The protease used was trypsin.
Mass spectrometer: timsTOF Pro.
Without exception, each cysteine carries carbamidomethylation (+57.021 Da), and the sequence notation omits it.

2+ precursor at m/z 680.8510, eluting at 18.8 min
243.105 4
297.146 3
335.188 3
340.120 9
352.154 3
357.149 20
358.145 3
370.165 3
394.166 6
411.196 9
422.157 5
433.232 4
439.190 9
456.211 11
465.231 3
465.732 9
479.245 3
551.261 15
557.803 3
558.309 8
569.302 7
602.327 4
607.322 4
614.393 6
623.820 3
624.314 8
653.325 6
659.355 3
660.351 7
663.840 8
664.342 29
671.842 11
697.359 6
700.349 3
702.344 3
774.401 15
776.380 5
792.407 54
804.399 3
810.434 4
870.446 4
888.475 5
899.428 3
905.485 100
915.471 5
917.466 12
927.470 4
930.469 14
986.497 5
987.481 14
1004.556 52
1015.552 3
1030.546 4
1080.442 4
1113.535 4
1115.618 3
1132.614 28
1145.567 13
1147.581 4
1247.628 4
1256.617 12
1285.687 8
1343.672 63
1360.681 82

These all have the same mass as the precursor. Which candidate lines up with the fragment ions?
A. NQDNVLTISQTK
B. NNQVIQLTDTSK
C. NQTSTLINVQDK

B, that is, NNQVIQLTDTSK. Compare the matched b and y ions: 2 for A, 12 for B and 1 for C.

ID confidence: confident
Interpreted peaks: y3 at 335.188 | y5 at 551.261 | y6 at 664.342 | y7 at 792.407 | y8 at 905.485 | y9 at 1004.556 | y10 at 1132.614 | y11^2 at 623.820 | b3 at 357.149 | b4 at 456.211 | b5 at 569.302 | b6 at 697.359 | b7 at 810.434 | y7-H2O at 774.401 | y8-NH3 at 888.475 | y10-H2O^2 at 557.803 | y10-NH3^2 at 558.309 | b3-NH3 at 340.120 | b4-NH3 at 439.190 | p-H2O^2 at 671.842 | int. NQ at 243.105